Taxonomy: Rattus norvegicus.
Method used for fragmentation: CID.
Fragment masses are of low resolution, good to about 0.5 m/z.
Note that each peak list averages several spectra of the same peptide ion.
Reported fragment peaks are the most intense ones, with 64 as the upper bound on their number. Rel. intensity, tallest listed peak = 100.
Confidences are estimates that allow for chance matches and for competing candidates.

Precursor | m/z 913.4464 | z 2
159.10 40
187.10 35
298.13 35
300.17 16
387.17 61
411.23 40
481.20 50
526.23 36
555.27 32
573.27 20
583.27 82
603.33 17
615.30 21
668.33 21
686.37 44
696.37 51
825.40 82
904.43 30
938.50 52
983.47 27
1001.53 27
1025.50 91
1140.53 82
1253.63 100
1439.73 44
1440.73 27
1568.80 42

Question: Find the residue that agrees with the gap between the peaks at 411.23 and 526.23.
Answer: Peak-to-peak difference 115.00; matches aspartate (D), residue mass 115.03.

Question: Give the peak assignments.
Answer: 411.23 -> y3; 526.23 -> y4; 583.27 -> y5; 696.37 -> y6; 825.40 -> y7; 938.50 -> y8; 1025.50 -> y9; 1140.53 -> y10; 1253.63 -> y11; 1439.73 -> y12; 1568.80 -> y13; 187.10 -> b2; 387.17 -> b4; 573.27 -> b5; 686.37 -> b6; 1001.53 -> b9; 555.27 -> b5-H2O; 668.33 -> b6-H2O; 983.47 -> b9-H2O; 904.43 -> precursor-H2O^2+; 1440.73 -> y12 isotope

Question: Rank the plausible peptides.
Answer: SVAEWLDSIELGDYTK
Posterior probability: 0.99
Runners-up: none

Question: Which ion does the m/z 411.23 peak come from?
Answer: The peak at m/z 411.23 is y3: the last 3 residues (YTK), charge 1+.